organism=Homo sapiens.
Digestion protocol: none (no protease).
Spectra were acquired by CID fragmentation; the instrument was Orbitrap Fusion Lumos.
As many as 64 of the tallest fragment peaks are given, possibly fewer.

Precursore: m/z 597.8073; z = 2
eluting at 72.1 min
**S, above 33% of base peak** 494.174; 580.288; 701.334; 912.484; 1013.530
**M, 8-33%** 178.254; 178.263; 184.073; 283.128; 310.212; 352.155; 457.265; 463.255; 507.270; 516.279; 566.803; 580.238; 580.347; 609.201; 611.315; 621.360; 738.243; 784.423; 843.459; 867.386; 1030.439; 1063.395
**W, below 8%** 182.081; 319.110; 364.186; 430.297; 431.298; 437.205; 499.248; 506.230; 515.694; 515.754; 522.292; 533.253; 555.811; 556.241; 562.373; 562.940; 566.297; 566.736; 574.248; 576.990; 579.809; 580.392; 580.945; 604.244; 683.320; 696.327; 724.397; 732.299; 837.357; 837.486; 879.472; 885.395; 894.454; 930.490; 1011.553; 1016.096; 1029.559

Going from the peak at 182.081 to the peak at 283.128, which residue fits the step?
The match is threonine (T): gap 101.047, residue mass 101.048.

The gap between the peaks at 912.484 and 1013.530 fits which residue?
The difference is 101.046, which corresponds to threonine (T), residue mass 101.048.

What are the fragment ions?
y1: 182.08
y2: 283.13
b3: 310.21
b5: 522.29
y4-H2O: 556.24
y4: 574.25
b6: 621.36
b7: 784.42
y7-H2O: 867.39
y7: 885.40
b8: 912.48
b9: 1013.53

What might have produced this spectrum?
VPIPDVYQTY (0.99)

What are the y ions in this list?
y1, y2, y4 and y7.